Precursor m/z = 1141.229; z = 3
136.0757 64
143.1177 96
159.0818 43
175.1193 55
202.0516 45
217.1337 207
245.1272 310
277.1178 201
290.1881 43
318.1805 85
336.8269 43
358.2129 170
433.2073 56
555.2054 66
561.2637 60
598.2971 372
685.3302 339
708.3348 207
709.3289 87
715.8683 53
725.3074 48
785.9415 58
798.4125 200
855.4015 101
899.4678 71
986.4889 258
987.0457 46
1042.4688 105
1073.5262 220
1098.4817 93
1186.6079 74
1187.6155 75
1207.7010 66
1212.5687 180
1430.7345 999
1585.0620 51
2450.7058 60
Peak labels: {"y1": 175.1193, "y4": 598.2971, "y5": 685.3302, "y6": 798.4125, "y7": 899.4678, "y8": 986.4889, "y9": 1073.5262, "y10": 1186.6079, "y12": 1430.7345, "y12 2+": 715.8683, "b2": 318.1805, "b3": 433.2073, "b4": 561.2637, "b5": 708.3348, "b6": 855.4015, "b9": 1098.4817, "a1": 143.1177, "a2": 290.1881, "internal PF-CO": 217.1337, "internal PF": 245.1272, "internal FE": 277.1178, "internal LPF": 358.2129, "internal FEYD": 555.2054, "imm(Y)": 136.0757, "y10 isotope": 1187.6155}
Possible peptides: {"[Carbamidomethyl]-LFDQFFGEGLFEYDLLPFLSSTISPYYR": "75%", "none of these": "25%"}

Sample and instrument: The sample material stems from Homo sapiens. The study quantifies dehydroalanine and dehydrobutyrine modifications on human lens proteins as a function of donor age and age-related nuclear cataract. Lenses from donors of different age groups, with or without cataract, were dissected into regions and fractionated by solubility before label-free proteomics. Experimental condition: material: lens fiber cells; extract: urea-insoluble fraction; lens region: inner nucleus. Proteolysis: trypsin. Instrument: Q Exactive; fragmentation: HCD.